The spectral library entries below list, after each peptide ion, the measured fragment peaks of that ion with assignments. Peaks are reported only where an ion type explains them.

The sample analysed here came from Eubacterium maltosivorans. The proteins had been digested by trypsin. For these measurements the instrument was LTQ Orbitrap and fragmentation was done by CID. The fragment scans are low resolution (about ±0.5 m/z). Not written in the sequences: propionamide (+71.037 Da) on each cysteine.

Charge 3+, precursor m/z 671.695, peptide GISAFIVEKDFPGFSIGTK
403.9	80	y8++
418.4	4	y4
477.5	28	y9++
530.7	27	b10++
589.4	4	b6
604.2	32	b11++
663.5	8	y12++
709.5	18	y7
713.0	5	y13++
755.3	4	b14++
769.6	22	y14++
798.4	14	b15++
806.5	100	y8
807.7	8	y8 13C
843.2	10	y15++
922.3	47	y17++
953.4	8	y9
1060.5	35	b10
1061.7	7	b10 13C
1207.6	37	b11
1208.5	8	b11 13C
Confidence: 99%

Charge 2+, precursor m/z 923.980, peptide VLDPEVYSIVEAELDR
653.5	40	b6
732.2	73	y6
760.4	74	y13++
816.2	16	b7
831.4	92	y7
903.4	18	b8
915.0	22	parent-H2O++
998.5	14	b9-H2O
1016.3	51	b9
1017.3	13	b9 13C
1031.6	72	y9
1115.4	36	b10
1116.6	17	b10 13C
1194.4	100	y10
1195.3	65	y10 13C
1244.5	17	b11
1444.5	14	b13
1519.4	25	y13
1557.6	21	b14
Confidence: 99%

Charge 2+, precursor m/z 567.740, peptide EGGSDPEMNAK
169.1	2	b2-H2O
218.1	4	y2
226.1	3	b3-H2O
313.1	5	b4-H2O
332.2	9	y3
345.3	5	y6++
428.1	31	b5-H2O
446.1	9	b5
463.3	9	y4
474.8	5	y9++
525.2	3	b6-H2O
558.6	16	parent-H2O++
592.4	3	y5
654.2	7	b7-H2O
671.4	2	y6-H2O
689.3	100	y6
690.4	4	y6 13C
785.2	6	b8-H2O
804.4	15	y7
970.4	6	b10-H2O
Confidence: 99%

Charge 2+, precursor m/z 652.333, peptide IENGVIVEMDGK
204.1	4	y2
243.0	17	b2
319.0	5	y3
357.1	8	b3
432.2	10	y4-H2O
450.2	13	y4
485.3	10	a5
496.2	8	b5-NH3
513.2	18	b5
579.4	28	y5
580.5	8	y5 13C
608.2	7	b6-H2O
609.2	26	b6-NH3
626.3	20	b6
643.7	40	parent-H2O++
678.2	42	y6
679.0	7	y6 13C
708.3	18	b7-NH3
725.3	21	b7
791.3	100	y7
792.5	14	y7 13C
854.4	12	b8
890.2	8	y8
947.7	15	y9
948.5	4	y9 13C
985.3	10	b9
1061.4	57	y10
1062.5	8	y10 13C
Confidence: 99%

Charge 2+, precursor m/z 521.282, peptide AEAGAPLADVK
173.0	19	a2
200.9	29	b2
246.2	7	y2
272.1	9	b3
361.4	6	y3
400.2	55	b5
401.2	9	b5 13C
421.3	29	y9++
485.7	11	y10++
512.6	46	parent-H2O++
642.4	100	y6
643.6	16	y6 13C
713.4	6	y7
770.5	47	y8
796.4	22	b9
841.5	94	y9
842.5	11	y9 13C
Confidence: 99%